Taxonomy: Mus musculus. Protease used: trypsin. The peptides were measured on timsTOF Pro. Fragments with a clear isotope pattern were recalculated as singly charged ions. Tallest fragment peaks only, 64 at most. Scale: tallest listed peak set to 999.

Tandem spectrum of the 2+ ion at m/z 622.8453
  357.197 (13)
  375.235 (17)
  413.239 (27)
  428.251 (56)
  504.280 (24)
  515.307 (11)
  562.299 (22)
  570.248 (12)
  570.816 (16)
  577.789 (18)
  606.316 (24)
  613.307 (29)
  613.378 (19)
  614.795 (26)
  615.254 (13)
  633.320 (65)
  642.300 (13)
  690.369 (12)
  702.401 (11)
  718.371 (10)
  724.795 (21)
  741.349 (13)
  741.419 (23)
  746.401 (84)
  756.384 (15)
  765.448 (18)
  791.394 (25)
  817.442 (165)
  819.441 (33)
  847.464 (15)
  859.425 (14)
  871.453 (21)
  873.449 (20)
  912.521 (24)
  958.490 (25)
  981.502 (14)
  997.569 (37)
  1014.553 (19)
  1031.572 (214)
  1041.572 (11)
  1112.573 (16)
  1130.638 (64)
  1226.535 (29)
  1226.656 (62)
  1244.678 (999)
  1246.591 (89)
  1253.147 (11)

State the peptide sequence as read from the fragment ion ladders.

The precursor is at m/z 622.8453, its charge is 2+, and its neutral mass is 1243.676 Da.

y ions read from the C-terminal end; the starting point is water plus a proton (19.018):
y 375.235: +356.217 = a gap that this step does not resolve
y 504.280: +129.045 = E
y 633.320: +129.040 = E
y 746.401: +113.081 = L/I
y 817.442: +71.041 = A
y 1031.572: +214.130 = a gap that fits L/I + T (order open)
y 1130.638: +99.066 = V
The last y ion falls 114.05 short of MH+, which corresponds to N

The b series is read from the N-terminus and starts from a proton (1.007):
b 428.251: +427.244 = a gap that this step does not resolve
b 741.419: +313.168 = a gap that this step does not resolve

The steps fix NV[214.130]ALEE[356.217], where a mass stands for residues that they leave open. I and L are not distinguished.

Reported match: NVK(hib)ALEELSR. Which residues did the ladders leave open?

K(hib) weighs 214.132, for the gap of 214.130.
LSR weighs 356.217, for the gap of 356.217.
Peptide mass: 1243.677 Da (calculated).

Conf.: 90%
Marked peaks:
1244.678 → prec
1031.572 → y8
817.442 → y7
746.401 → y6
633.320 → y5
1130.638 → y9
428.251 → b3
504.280 → y4
741.419 → b6
1014.553 → y8-17
375.235 → y3